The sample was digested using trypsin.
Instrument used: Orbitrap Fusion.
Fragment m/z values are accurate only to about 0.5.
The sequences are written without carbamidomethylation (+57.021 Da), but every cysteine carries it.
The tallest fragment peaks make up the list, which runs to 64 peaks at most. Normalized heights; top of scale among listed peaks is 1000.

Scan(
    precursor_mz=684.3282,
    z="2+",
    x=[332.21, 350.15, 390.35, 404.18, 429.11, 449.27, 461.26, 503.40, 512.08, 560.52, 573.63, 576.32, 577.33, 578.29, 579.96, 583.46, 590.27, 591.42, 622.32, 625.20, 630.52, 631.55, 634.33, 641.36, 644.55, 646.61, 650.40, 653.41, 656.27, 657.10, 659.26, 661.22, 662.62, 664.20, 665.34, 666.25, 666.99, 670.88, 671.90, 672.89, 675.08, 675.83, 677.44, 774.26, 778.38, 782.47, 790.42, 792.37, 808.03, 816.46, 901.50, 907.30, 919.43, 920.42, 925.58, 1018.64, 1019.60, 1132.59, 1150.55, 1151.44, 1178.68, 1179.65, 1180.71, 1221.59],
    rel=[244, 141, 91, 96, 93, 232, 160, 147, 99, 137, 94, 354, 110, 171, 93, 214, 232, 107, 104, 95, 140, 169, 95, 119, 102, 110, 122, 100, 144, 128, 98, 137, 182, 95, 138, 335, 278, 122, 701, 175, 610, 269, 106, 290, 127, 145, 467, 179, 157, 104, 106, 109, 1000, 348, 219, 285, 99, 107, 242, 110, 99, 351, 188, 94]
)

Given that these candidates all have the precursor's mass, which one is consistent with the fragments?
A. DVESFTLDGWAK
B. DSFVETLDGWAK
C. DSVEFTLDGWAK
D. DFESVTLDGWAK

It is B, DSFVETLDGWAK.

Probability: 0.99
Explained peaks:
mz,ion
332.21,b3-18
350.15,b3
404.18,y3
449.27,b4
461.26,y4
576.32,y5
577.33,y5 isotope
578.29,b5
583.46,y10^2
661.22,b6-18
675.08,prec-18^2
790.42,y7
792.37,b7
901.50,y8-18
919.43,y8
920.42,y8 isotope
1018.64,y9
1019.60,y9 isotope
1132.59,b10-18
1150.55,b10
1151.44,b10 isotope
1221.59,b11